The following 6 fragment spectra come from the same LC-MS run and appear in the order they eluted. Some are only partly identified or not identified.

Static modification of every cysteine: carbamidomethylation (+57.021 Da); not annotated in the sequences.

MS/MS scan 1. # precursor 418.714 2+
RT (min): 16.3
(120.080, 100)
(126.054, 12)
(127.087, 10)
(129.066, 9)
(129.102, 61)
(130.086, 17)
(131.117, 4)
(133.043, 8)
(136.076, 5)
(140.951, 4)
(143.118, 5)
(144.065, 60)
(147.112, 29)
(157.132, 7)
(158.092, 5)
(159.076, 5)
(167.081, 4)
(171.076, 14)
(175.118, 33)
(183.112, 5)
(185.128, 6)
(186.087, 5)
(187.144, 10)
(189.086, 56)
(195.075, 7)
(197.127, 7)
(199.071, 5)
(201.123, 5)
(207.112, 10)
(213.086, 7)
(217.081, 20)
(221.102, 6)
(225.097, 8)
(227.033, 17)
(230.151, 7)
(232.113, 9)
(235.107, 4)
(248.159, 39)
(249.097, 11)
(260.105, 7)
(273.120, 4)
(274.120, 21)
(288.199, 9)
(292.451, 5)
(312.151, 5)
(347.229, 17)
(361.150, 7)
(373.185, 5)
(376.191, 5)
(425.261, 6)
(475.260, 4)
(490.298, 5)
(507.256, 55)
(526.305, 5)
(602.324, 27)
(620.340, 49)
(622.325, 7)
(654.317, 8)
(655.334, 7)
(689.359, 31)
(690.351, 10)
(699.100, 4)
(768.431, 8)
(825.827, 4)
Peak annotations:
y1-H2O+ 129.102
y1-NH3+ 130.086
imm(C(cam)) 133.043
y1+ 147.112
a2+ 189.086
b2-H2O+ 199.071
b2+ 217.081
y2-H2O+ 230.151
y2+ 248.159
b3-H2O+ 312.151
y3+ 347.229
internal-CVT 361.150
internal-LCV 373.185
y4+ 507.256
y5-H2O+ 602.324
y5+ 620.340
Rank 1: DTLCVTK, probability 0.99

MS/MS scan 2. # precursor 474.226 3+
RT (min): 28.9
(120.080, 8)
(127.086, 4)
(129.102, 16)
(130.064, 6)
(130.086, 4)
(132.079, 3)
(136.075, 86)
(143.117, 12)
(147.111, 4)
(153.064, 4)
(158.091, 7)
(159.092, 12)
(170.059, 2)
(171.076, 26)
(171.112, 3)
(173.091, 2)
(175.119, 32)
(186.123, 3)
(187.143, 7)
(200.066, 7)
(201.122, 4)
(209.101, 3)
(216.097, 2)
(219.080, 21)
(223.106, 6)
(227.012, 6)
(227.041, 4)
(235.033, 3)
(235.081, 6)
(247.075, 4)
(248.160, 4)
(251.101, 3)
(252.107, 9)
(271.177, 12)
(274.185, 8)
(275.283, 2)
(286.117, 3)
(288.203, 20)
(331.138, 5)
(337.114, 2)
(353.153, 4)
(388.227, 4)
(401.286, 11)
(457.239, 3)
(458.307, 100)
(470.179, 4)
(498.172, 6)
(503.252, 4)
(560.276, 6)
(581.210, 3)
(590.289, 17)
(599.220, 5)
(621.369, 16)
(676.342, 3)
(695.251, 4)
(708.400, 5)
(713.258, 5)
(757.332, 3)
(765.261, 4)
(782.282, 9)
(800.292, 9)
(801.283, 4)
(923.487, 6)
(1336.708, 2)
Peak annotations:
imm(Y) 136.075
internal-GI-CO 143.117
y1-NH3+ 158.091
internal-GI 171.112
y1+ 175.119
internal-TN 216.097
a2+ 219.080
internal-SY-CO 223.106
b2+ 247.075
internal-SY 251.101
internal-NH 252.107
y2-NH3+ 271.177
y2+ 288.203
internal-NHT 353.153
y3+ 401.286
y4+ 458.307
a4+ 470.179
b4+ 498.172
b5-H2O+ 581.210
b5+ 599.220
y5+ 621.369
b6-H2O+ 695.251
y6+ 708.400
b6+ 713.258
b7-H2O+ 782.282
b7+ 800.292
y8+ 923.487
Rank 1: DMNHTNSYGIIR, probability 0.99

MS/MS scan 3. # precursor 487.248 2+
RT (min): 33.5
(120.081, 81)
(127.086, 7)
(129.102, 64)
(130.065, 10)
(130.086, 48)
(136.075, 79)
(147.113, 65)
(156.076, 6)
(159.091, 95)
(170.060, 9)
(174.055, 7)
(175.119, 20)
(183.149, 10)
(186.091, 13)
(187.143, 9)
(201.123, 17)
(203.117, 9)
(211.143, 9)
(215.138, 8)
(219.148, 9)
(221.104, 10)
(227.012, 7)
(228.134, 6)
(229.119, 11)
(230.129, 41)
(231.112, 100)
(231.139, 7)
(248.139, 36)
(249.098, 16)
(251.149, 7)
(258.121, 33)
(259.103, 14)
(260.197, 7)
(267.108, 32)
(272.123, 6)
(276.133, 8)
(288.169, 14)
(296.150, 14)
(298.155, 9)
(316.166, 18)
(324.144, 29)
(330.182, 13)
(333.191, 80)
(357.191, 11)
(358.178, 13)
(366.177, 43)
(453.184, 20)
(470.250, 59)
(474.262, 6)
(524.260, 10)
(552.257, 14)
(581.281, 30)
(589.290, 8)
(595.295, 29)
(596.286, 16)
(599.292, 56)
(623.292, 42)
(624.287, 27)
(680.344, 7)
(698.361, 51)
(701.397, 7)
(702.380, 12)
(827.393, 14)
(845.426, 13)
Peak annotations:
y1+ 175.119
y4-NH3++ 229.119
b3+ 272.123
y3-H2O+ 357.191
y3-NH3+ 358.178
y4+ 474.262
b6-H2O+ 581.281
y5+ 589.290
b6+ 599.292
y6+ 702.380
Rank 1: DGVLDVEAR, probability 0.75

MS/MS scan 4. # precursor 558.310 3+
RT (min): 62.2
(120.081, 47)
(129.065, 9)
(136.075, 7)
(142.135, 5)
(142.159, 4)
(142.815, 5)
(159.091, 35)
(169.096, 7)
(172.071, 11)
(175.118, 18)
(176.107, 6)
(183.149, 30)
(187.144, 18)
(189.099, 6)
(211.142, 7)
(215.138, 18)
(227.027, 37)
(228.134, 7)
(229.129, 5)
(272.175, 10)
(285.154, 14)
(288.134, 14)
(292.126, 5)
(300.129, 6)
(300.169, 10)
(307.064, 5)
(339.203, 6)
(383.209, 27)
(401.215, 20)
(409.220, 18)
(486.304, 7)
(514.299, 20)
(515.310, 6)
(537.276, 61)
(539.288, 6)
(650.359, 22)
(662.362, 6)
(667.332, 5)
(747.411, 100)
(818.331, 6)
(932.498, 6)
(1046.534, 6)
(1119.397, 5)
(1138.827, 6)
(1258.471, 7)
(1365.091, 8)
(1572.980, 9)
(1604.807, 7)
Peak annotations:
imm(Y) 136.075
imm(W) 159.091
internal-NG 172.071
y1+ 175.118
internal-PI-CO 183.149
a2+ 187.144
internal-PI 211.142
b2+ 215.138
internal-LN 228.134
y2-NH3+ 229.129
internal-WL-CO 272.175
internal-LNG 285.154
internal-TW 288.134
internal-QY 292.126
internal-NGQ 300.129
internal-WL 300.169
internal-QPI 339.203
b3-H2O+ 383.209
b3+ 401.215
y3+ 409.220
a4+ 486.304
b4+ 514.299
y4+ 537.276
y5+ 650.359
y6+ 747.411
y8+ 932.498
y9+ 1046.534
Rank 1: ITWLLNGQPIQYAR, probability 0.99

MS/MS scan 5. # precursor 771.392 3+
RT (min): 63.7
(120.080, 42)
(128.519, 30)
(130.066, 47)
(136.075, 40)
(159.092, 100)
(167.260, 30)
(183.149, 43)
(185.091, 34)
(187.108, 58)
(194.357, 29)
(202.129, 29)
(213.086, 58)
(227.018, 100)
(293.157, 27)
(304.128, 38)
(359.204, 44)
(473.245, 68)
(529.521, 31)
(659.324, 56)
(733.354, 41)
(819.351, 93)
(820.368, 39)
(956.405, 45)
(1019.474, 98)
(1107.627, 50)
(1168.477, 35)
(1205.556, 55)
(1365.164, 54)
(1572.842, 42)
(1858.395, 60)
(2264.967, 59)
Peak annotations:
imm(W) 159.092
y3+ 359.204
y4+ 473.245
y5+ 659.324
y6+ 819.351
y8+ 1019.474
b11+ 1107.627
y9+ 1205.556
Rank 1: IERPGGSLSPIWSICWNPSR, probability 0.90

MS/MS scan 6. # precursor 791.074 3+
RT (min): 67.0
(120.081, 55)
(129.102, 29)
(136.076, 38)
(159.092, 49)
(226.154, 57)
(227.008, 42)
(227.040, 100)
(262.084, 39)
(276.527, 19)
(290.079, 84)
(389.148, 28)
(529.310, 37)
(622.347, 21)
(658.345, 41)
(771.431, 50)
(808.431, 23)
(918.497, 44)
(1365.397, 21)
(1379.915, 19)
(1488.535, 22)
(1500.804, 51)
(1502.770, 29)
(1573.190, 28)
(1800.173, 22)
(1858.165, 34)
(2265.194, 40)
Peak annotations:
imm(F) 120.081
imm(W) 159.092
internal-PK 226.154
a2+ 262.084
b2+ 290.079
b3+ 389.148
y5+ 529.310
y6+ 658.345
y7+ 771.431
y8+ 918.497
y13+ 1500.804
Rank 1: CEVSGIPKPEVAWFLEGTPVR, probability 0.90

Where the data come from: Species sampled: Homo sapiens. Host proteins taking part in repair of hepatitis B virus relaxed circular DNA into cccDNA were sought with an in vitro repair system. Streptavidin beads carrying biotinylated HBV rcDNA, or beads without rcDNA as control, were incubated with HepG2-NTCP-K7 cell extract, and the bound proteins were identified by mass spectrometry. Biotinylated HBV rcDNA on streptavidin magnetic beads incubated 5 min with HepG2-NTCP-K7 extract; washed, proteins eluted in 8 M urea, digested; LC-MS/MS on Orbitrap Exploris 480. Peptides were generated by digestion with trypsin. The mass spectrometer used was Orbitrap Exploris 480, with HCD as the fragmentation method.